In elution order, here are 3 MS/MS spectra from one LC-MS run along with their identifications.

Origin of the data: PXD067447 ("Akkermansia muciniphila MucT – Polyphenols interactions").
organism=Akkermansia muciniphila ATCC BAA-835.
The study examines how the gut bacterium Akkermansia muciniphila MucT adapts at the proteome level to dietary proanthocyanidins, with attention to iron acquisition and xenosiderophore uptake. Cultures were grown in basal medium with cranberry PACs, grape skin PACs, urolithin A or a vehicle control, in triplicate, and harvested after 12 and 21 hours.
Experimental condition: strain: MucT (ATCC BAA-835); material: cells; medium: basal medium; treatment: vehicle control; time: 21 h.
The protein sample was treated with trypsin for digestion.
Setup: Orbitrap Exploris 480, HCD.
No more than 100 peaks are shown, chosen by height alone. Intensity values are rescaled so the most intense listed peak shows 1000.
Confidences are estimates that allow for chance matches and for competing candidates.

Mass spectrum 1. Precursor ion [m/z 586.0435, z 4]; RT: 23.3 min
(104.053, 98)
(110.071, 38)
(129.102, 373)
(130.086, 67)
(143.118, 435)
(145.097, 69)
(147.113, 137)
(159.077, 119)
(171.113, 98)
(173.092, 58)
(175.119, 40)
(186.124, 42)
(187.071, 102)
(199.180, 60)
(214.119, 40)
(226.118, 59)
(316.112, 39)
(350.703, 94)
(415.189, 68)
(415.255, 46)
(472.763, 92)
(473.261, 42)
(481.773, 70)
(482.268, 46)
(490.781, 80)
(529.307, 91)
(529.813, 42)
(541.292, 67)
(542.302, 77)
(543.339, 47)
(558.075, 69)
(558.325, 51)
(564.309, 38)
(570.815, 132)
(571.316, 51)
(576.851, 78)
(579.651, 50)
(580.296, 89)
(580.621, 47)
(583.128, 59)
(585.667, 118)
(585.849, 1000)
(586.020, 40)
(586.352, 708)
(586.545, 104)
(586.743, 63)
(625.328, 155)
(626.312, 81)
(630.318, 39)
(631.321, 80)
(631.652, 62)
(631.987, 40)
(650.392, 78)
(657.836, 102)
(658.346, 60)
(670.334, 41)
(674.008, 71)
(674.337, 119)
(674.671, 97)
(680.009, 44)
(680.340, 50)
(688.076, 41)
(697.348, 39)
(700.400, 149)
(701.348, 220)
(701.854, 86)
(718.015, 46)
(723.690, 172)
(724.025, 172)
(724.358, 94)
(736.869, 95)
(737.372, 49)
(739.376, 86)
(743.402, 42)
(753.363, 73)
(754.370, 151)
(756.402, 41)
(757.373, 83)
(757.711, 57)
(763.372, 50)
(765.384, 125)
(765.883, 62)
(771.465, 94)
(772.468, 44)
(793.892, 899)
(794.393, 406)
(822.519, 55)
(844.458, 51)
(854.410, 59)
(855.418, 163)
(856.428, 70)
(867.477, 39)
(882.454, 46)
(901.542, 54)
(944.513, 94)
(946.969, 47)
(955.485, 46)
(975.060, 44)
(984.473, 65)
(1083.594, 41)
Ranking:
#1 ATMQQQKWEEAKSFRDVMK - 99%
PTMs: none
Monoisotopic mass: 2340.1355 Da
Error: +4.0 ppm
Intensity explained: 19%
Precursor neutral mass: 2340.145 Da
Order not fixed by the main ion series: Q5-K7, A11-K12, S13-M18
Peak annotations: 104.053 is immonium M; 129.102 is y1-H2O; 130.086 is y1-NH3; 145.097 is a2; 147.113 is y1; 173.092 is b2; 541.292 is y9(2+); 631.321 is y5-NH3; 670.334 is y11(2+); 680.009 is y16(3+); 680.340 is y16(3+) 13C; 723.690 is y17(3+); 724.025 is y17(3+) 13C; 724.358 is y17(3+) 13C2; 754.370 is y12-H2O(2+); 757.373 is y18(3+); 757.711 is y18(3+) 13C; 763.372 is y12(2+); 882.454 is y7; 946.969 is y15-NH3(2+); 955.485 is y15(2+); 984.473 is b8-H2O

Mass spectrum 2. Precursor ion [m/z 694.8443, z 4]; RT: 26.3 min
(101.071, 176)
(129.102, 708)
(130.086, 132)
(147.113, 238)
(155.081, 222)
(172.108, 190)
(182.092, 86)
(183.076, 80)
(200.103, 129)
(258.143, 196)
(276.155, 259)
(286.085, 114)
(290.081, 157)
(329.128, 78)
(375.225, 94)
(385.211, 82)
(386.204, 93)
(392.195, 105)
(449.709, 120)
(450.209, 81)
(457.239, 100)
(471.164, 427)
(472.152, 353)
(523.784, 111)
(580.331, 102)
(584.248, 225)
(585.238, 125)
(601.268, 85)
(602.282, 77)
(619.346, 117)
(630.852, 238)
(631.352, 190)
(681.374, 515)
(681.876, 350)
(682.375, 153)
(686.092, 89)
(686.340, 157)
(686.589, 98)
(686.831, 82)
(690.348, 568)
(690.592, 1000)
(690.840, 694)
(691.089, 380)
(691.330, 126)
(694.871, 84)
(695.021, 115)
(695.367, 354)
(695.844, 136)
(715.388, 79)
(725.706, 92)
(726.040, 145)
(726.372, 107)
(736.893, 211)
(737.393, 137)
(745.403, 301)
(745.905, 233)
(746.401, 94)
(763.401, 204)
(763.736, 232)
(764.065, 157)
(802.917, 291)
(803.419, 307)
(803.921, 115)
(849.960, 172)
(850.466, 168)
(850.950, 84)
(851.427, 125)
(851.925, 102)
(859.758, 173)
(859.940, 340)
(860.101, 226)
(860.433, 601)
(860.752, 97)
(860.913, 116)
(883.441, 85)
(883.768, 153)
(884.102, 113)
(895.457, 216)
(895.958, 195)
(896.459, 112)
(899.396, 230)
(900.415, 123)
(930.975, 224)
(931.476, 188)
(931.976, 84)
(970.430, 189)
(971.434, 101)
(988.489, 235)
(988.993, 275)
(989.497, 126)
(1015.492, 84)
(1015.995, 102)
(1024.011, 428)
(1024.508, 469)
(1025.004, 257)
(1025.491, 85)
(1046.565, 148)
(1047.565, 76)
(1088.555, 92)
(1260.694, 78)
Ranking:
#1 QACADLKADAANDQTTLAERAPFVEK - 99%
PTMs: none
Monoisotopic mass: 2775.3498 Da
Error: -0.6 ppm
Intensity explained: 81%
Precursor neutral mass: 2775.348 Da
Order not fixed by the main ion series: C3-D5, A18-A21, P22-F23
Peak annotations: 101.071 is a1; 129.102 is y1-H2O; 130.086 is y1-NH3; 147.113 is y1; 172.108 is a2; 182.092 is b2-H2O; 183.076 is b2-NH3; 200.103 is b2; 258.143 is y2-H2O; 276.155 is y2; 286.085 is b3-NH3; 290.081 is int. CAD; 375.225 is y3; 386.204 is int. KADA; 392.195 is b8-H2O(2+); 449.709 is b9-H2O(2+); 450.209 is b9-H2O(2+) 13C; 471.164 is b5-H2O; 472.152 is b5-NH3; 523.784 is y9(2+); 580.331 is y10(2+); 584.248 is b6-H2O; 585.238 is b6-NH3; 619.346 is y5; 630.852 is y11(2+); 631.352 is y11(2+) 13C; 681.374 is y12(2+); 681.876 is y12(2+) 13C; 682.375 is y12(2+) 13C2; 690.348 is precursor-H2O(4+); 690.592 is precursor-NH3(4+); 690.840 is precursor-NH3(4+) 13C; 691.089 is precursor-NH3(4+) 13C2; 725.706 is y20(3+); 726.040 is y20(3+) 13C; 726.372 is y20(3+) 13C2; 736.893 is y13-NH3(2+); 737.393 is y13-NH3(2+) 13C; 745.403 is y13(2+); 745.905 is y13(2+) 13C; 746.401 is y13(2+) 13C2; 763.401 is y21(3+); 763.736 is y21(3+) 13C; 764.065 is y21(3+) 13C2; 802.917 is y14(2+); 803.419 is y14(2+) 13C; 803.921 is y14(2+) 13C2; 851.427 is y15-NH3(2+); 851.925 is y15-NH3(2+) 13C; 859.758 is y24(3+); 859.940 is y15(2+); 883.441 is y25(3+); 883.768 is y25(3+) 13C; 884.102 is y25(3+) 13C2; 895.457 is y16(2+); 895.958 is y16(2+) 13C; 896.459 is y16(2+) 13C2; 899.396 is b9-NH3; 930.975 is y17(2+); 931.476 is y17(2+) 13C; 931.976 is y17(2+) 13C2; 970.430 is b10-NH3; 971.434 is b10-NH3 13C; 988.489 is y18(2+); 988.993 is y18(2+) 13C; 989.497 is y18(2+) 13C2; 1015.492 is y19-NH3(2+); 1015.995 is y19-NH3(2+) 13C; 1024.011 is y19(2+); 1024.508 is y19(2+) 13C; 1025.004 is y19(2+) 13C2; 1046.565 is y9; 1047.565 is y9 13C; 1260.694 is y11

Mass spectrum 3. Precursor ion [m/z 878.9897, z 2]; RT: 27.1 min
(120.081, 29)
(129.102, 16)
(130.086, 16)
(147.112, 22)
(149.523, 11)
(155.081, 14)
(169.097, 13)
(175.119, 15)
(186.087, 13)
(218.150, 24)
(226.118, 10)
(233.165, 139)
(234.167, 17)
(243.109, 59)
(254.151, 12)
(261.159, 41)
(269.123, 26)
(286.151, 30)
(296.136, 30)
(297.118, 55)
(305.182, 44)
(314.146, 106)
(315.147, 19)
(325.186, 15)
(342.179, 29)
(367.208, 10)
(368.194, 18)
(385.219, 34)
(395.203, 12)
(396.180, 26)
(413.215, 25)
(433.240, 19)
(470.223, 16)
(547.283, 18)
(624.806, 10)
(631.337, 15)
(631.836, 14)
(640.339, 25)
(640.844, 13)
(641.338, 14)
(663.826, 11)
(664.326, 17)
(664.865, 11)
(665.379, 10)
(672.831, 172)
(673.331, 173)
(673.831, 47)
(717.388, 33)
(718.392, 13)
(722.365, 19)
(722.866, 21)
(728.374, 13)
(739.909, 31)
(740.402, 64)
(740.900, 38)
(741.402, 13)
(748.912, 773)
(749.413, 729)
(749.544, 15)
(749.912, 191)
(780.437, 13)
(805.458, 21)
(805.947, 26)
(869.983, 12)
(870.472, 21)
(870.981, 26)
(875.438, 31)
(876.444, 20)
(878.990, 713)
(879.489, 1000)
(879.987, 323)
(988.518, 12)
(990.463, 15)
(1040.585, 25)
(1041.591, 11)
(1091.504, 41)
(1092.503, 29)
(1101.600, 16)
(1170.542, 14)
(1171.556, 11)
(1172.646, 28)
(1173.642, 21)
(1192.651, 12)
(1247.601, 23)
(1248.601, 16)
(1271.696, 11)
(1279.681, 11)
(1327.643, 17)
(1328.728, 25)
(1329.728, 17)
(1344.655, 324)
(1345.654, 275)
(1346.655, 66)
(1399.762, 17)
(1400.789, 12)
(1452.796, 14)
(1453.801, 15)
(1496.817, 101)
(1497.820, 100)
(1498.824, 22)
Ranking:
#1 FIPAGVAIRDGINGASAK - 99%
PTMs: none
Monoisotopic mass: 1755.9632 Da
Error: +1.0 ppm
Intensity explained: 71%
Precursor neutral mass: 1755.965 Da
Order not fixed by the main ion series: R9-D10, G11-I12, G14-A15
Peak annotations: 120.081 is immonium F; 129.102 is y1-H2O; 130.086 is y1-NH3; 147.112 is y1; 169.097 is int. PA; 218.150 is y2; 226.118 is int. PAG; 233.165 is a2; 234.167 is a2 13C; 261.159 is b2; 305.182 is y3; 325.186 is int. PAGV; 342.179 is int. GING; 385.219 is int. IRD; 433.240 is y5; 547.283 is y6; 664.865 is y14(2+); 717.388 is y8; 718.392 is y8 13C; 739.909 is y16-H2O(2+); 740.402 is y16-NH3(2+); 740.900 is y16-NH3(2+) 13C; 741.402 is y16-NH3(2+) 13C2; 748.912 is y16(2+); 749.413 is y16(2+) 13C; 749.912 is y16(2+) 13C2; 805.458 is y17(2+); 869.983 is precursor-H2O(2+); 870.472 is precursor-NH3(2+); 870.981 is precursor-NH3(2+) 13C; 878.990 is precursor(2+); 879.489 is precursor(2+) 13C; 879.987 is precursor(2+) 13C2; 988.518 is y10; 1040.585 is b10; 1041.591 is b10 13C; 1101.600 is y11; 1172.646 is y12; 1173.642 is y12 13C; 1271.696 is y13; 1328.728 is y14; 1329.728 is y14 13C; 1399.762 is y15; 1452.796 is b15; 1453.801 is b15 13C; 1496.817 is y16; 1497.820 is y16 13C; 1498.824 is y16 13C2
Probably mixed in: ANGAVPGVTDFSHTLDR (2+), giving 175.119 is y1; 186.087 is b2; 243.109 is b3; 314.146 is b4; 413.215 is b5; 641.338 is y5; 875.438 is y7; 990.463 is y8; 1091.504 is y9; 1247.601 is y11; 1344.655 is y12